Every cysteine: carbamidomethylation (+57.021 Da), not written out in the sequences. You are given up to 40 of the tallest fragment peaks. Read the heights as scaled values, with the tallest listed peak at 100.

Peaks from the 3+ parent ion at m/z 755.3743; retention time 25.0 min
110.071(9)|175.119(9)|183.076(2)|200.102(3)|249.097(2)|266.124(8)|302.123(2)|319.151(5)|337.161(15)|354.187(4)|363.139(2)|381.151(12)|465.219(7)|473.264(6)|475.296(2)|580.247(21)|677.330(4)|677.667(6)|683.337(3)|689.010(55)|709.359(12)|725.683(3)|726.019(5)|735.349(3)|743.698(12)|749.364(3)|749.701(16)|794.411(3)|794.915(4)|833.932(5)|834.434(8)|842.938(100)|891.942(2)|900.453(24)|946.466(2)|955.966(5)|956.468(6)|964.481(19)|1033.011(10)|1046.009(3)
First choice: AQHQDPGLGGTQEGARGEATKR (90%)
Chemical formula: C91H150N34O34
Calculated monoisotopic mass: 2263.1054 Da
Explained intensity: 88%
Source protein: DnaJ homolog subfamily B member 2 (DNAJB2, P25686)
Residues: 289-310
Taxon: Homo sapiens
Neutral mass: 2263.101 Da
Stretches of unproven order: A1-Q2, G7-L8, G9-E13, G14-E18, A19-K21
Identified fragments: y17^2 842.938, y20^3 689.010, y18^2 900.453, b5 580.247, y19^2 964.481, p-17^3 749.701, b3 337.161, int HQD 381.151, y14^2 709.359, y20^2 1033.011, imm. H 110.071, y1 175.119, int QH 266.124, y17-18^2+i 834.434, b4 465.219, y19-17^2+i 956.468, y9^2 473.264, b3-18 319.151, y19-17^2 955.966, y17-18^2 833.932, y16^2+i 794.915, y16^2 794.411, p-18^3 749.364, b2 200.102, y18-17^2 891.942, b2-17 183.076, y4 475.296

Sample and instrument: Sampled organism(s): Homo sapiens. Digestion protease: trypsin. Fragmentation | HCD.